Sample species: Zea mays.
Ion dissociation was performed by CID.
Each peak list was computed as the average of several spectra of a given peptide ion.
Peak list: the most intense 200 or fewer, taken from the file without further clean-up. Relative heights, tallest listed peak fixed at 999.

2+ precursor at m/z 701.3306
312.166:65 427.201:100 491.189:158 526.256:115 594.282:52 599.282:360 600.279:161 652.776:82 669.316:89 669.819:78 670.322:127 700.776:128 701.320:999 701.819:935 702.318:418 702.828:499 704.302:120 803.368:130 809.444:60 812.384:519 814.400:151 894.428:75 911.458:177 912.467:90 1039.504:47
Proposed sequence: SQM(ox)QVNVTADHR (confident)
Modified residues: oxidation on M3
Calculated monoisotopic mass: 1400.6467 Da
Intensity explained: 92%
Bonds covered: 7 of 11
Marked peaks: 312.166 -> y2; 427.201 -> y3; 491.189 -> b4; 526.256 -> b5-CH4SO; 599.282 -> y5; 600.279 -> y5 M+1; 669.316 -> precursor-CH4SO++; 669.819 -> precursor-CH4SO++ M+1; 670.322 -> precursor-CH4SO++ M+2; 701.320 -> precursor++; 701.819 -> precursor++ M+1; 702.318 -> precursor++ M+2; 702.828 -> precursor++ M+3; 704.302 -> b6; 803.368 -> b7; 812.384 -> y7; 894.428 -> y8-NH3; 911.458 -> y8; 912.467 -> y8 M+1; 1039.504 -> y9